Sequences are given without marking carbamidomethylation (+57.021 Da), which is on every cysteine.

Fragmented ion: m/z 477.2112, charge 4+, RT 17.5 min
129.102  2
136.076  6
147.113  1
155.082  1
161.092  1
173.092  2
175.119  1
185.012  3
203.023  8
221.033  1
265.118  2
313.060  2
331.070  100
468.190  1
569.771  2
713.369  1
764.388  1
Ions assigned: 147.113 y1 +K, 129.102 y1-H2O, 173.092 a2, 136.076 Imm-Y
Candidates: {"AENDDTYKDDVNHNQK": 0.60, "anything else": 0.40}

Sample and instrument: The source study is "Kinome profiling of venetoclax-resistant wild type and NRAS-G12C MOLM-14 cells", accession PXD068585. Sample species: Homo sapiens. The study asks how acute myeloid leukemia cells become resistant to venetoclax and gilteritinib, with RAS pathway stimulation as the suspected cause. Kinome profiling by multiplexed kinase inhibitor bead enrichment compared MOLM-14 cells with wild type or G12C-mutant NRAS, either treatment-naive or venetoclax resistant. Sample conditions: strain: MOLM-14; material: cells; genotype: NRAS G12C; extract: multiplexed kinase inhibitor bead enrichment. Protein cleavage by trypsin. Mass spectrometer: Q Exactive HF. Fragmentation method: HCD.